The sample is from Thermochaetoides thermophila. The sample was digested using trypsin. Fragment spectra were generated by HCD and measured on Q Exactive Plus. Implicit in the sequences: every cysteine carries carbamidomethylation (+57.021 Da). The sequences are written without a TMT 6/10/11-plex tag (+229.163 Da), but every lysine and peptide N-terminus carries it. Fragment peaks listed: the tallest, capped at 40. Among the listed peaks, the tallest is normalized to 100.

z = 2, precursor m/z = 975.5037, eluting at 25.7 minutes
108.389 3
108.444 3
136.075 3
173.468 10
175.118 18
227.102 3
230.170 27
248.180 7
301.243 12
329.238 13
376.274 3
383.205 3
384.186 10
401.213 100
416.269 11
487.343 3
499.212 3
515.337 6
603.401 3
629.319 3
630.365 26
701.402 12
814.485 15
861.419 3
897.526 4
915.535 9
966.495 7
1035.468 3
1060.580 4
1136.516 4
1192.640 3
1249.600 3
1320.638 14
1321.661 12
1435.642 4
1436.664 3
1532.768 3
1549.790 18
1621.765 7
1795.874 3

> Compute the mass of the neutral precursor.
Computed: 1948.993 Da. Method: (m/z − 1.00728) × 2.

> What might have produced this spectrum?
1) VSVDALTYNEIDPER: confident

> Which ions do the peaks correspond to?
[(175.118, "y1+"), (401.213, "y3+"), (629.319, "y5+"), (1035.468, "y8+"), (1136.516, "y9+"), (1249.600, "y10+"), (1320.638, "y11+"), (1621.765, "y14+"), (329.238, "b1+"), (416.269, "b2+"), (515.337, "b3+"), (630.365, "b4+"), (701.402, "b5+"), (814.485, "b6+"), (915.535, "b7+"), (1192.640, "b9+"), (1549.790, "b12+"), (383.205, "y3-H2O+"), (384.186, "y3-NH3+"), (499.212, "y4-NH3+"), (897.526, "b7-H2O+"), (1060.580, "b8-H2O+"), (1532.768, "b12-NH3+"), (301.243, "a1+"), (487.343, "a3+"), (966.495, "precursor-H2O++"), (227.102, "internal PE"), (136.075, "imm Y"), (230.170, "whole tag")]

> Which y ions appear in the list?
y1, y3, y5, y8, y9, y10, y11 and y14.

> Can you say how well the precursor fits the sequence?
Using the theoretical m/z of 975.5045, one obtains an error of -0.8 ppm.

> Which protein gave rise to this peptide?
Translation initiation factor eIF2B subunit delta (CTHT_0028980, G0S811, Chaetomium thermophilum), residues 402 to 416.